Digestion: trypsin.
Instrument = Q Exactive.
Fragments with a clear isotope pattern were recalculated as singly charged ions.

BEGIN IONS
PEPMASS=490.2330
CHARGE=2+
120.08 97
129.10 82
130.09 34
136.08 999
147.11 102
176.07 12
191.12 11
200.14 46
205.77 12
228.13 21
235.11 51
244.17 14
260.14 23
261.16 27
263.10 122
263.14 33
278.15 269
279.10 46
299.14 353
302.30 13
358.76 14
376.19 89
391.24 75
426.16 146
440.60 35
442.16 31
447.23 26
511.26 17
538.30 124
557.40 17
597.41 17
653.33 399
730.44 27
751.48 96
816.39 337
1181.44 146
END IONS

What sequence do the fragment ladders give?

The uncharged mass of the precursor at m/z 490.2330 (2+) is 978.451 Da.

From the C-terminus, the y series, with water plus one proton (19.018) as its origin:
y1 147.11: +128.09 = K
y2 278.15: +131.04 = M
y3 391.24: +113.09 = L/I
y4 538.30: +147.06 = F
y5 653.33: +115.03 = D
y6 816.39: +163.06 = Y
Delta mass, final y ion to intact peptide (MH+): 163.07 = Y

Peptide: YYDFIMK | calculated mass: 978.452 Da. Telling L from I takes more than these masses.

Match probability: 99%
Assigned peaks:
* 147.11 = y1
* 278.15 = y2
* 391.24 = y3
* 538.30 = y4
* 653.33 = y5
* 816.39 = y6
* 442.16 = b3
* 129.10 = y1-H2O
* 130.09 = y1-NH3
* 260.14 = y2-H2O
* 299.14 = a2
* 235.11 = internal-DF-CO
* 261.16 = internal-FI
* 263.10 = internal-DF
* 279.10 = internal-YD
* 376.19 = internal-DFI
* 426.16 = internal-YDF
* 120.08 = imm. F
* 136.08 = imm. Y